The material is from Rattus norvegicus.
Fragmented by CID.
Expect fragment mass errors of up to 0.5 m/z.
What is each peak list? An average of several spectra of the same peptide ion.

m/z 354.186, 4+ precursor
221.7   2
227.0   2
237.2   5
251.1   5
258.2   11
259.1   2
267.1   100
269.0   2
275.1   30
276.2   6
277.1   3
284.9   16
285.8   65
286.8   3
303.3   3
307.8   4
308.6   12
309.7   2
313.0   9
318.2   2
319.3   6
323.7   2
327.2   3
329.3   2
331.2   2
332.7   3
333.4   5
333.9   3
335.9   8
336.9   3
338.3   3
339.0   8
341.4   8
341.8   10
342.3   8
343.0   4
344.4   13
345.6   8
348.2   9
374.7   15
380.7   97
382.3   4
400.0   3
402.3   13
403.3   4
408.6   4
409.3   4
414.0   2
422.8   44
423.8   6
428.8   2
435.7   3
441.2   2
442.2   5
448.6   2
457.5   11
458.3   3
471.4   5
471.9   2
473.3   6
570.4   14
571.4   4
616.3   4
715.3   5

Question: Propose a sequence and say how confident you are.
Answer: HHPEDVEPAVRK - high

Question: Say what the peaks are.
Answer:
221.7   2 none
227.0   2 none
237.2   5 none
251.1   5 none
258.2   11 none
259.1   2 none
267.1   100 y7^3
269.0   2 none
275.1   30 b2
276.2   6 none
277.1   3 none
284.9   16 none
285.8   65 y5^2
286.8   3 none
303.3   3 y2
307.8   4 none
308.6   12 none
309.7   2 none
313.0   9 none
318.2   2 none
319.3   6 none
323.7   2 none
327.2   3 none
329.3   2 none
331.2   2 none
332.7   3 none
333.4   5 none
333.9   3 none
335.9   8 none
336.9   3 none
338.3   3 none
339.0   8 none
341.4   8 none
341.8   10 none
342.3   8 none
343.0   4 none
344.4   13 none
345.6   8 none
348.2   9 y9^3
374.7   15 none
380.7   97 y10^3
382.3   4 none
400.0   3 none
402.3   13 y3
403.3   4 y3 13C
408.6   4 none
409.3   4 none
414.0   2 none
422.8   44 b7^2
423.8   6 none
428.8   2 none
435.7   3 none
441.2   2 none
442.2   5 none
448.6   2 none
457.5   11 y8^2
458.3   3 none
471.4   5 none
471.9   2 none
473.3   6 none
570.4   14 y5
571.4   4 y5 13C
616.3   4 b5
715.3   5 b6

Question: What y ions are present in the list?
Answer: y2, y3, y5, y7, y8, y9 and y10.

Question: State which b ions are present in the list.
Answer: b2, b5, b6 and b7.

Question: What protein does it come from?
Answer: Aldo-keto reductase family 1 member A1 (Akr1a1, P51635), residues 86 to 97.